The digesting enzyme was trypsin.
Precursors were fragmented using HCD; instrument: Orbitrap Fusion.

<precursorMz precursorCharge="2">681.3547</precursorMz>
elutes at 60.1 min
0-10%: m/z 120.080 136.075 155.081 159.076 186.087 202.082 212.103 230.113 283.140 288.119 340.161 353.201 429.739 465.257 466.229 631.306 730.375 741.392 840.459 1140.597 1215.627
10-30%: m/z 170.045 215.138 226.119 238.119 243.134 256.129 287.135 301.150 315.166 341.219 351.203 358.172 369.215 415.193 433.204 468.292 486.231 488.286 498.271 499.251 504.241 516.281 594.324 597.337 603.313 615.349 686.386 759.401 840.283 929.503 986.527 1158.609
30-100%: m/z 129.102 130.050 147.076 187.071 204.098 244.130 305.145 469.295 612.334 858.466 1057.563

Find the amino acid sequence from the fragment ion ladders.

Precursor m/z 681.3547, charge 2+, neutral mass 1360.695 Da.

For the y series, read from the C-terminus and start from water plus a proton (19.018):
y1 147.076: +128.058 = Q
y2 204.098: +57.022 = G
y3 305.145: +101.047 = T
y(n) 433.204: +128.059 = a gap that may be Q, or A + G (this step gives no order)
y(n) 504.241: +71.037 = A
y(n) 603.313: +99.072 = V
Last y ion to whole peptide (MH+): 758.39 = residues left unassigned

b series | from N-terminus | start H+ (1.007):
b2 244.130: +243.123 = a gap that may be D + K, or R + S (this step gives no order)
b(n) 499.251: +255.121 = residues left unassigned
b(n) 612.334: +113.083 = L/I
b(n) 759.401: +147.067 = F
b(n) 858.466: +99.065 = V
b(n) 929.503: +71.037 = A
b(n) 986.527: +57.024 = G
b(n) 1057.563: +71.036 = A
b(n) 1158.609: +101.046 = T
b(n) 1215.627: +57.018 = G
Subtract the last b ion from the whole peptide (MH+, less water): 128.06 = Q

Sequence with mass gaps: [243.123 Da][255.121 Da]LFVAGATGQ. L is written for L/I.

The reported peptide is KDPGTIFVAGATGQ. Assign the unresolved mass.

243.123: KD, 243.122 by calculation
255.121: PGT, 255.122 by calculation
The whole peptide comes to 1360.699 Da, against 1360.695 measured.

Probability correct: 99%
What each peak is: y1 = 147.076 | y2 = 204.098 | y3 = 305.145 | y5 = 433.204 | y6 = 504.241 | y7 = 603.313 | b2 = 244.130 | b5 = 499.251 | b6 = 612.334 | b7 = 759.401 | b8 = 858.466 | b8 2+ = 429.739 | b9 = 929.503 | b9 2+ = 465.257 | b10 = 986.527 | b11 = 1057.563 | b12 = 1158.609 | b13 = 1215.627 | y1-NH3 = 130.050 | y2-H2O = 186.087 | y2-NH3 = 187.071 | y3-H2O = 287.135 | y3-NH3 = 288.119 | y4-H2O = 358.172 | y5-H2O = 415.193 | y6-H2O = 486.231 | b2-H2O = 226.119 | b6-H2O = 594.324 | b7-H2O = 741.392 | b8-H2O = 840.459 | b12-H2O = 1140.597 | internal PG = 155.081 | internal GT = 159.076 | internal GAT-H2O = 212.103 | internal TI = 215.138 | internal GAT = 230.113 | internal PGT-H2O = 238.119 | internal PGT = 256.129 | internal AGAT = 301.150 | internal PGTI = 369.215 | internal PGTIF = 516.281 | internal PGTIFV = 615.349 | imm. F = 120.080